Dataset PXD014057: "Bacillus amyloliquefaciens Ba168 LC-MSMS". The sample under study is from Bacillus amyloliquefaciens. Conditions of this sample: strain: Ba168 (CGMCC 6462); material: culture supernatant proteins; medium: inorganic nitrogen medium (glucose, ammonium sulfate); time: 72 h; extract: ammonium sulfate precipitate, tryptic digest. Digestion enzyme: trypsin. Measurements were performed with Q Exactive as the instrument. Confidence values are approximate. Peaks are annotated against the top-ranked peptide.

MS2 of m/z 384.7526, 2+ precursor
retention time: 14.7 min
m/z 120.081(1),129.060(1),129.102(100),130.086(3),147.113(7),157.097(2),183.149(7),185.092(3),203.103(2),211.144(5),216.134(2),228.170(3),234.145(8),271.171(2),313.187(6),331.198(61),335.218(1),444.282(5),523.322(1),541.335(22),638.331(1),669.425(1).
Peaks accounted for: y1-H2O at 129.10, y1-NH3 at 130.09, y1 at 147.11, internal PS-CO at 157.10, internal PS at 185.09, b2-NH3 at 211.14, y2-H2O at 216.13, b2 at 228.17, y2 at 234.15, y5 2+ at 271.17, y3-H2O at 313.19, y3 at 331.20, y6 2+ at 335.22, y4 at 444.28, y5-H2O at 523.32, y5 at 541.34, y6 at 669.43
Possible sequences: {"VKPLPSK": 0.99}
Molecular formula: C36H65N9O9
Monoisotopic mass: 767.4905 Da
Explained intensity: 95%
Measured neutral mass: 767.491 Da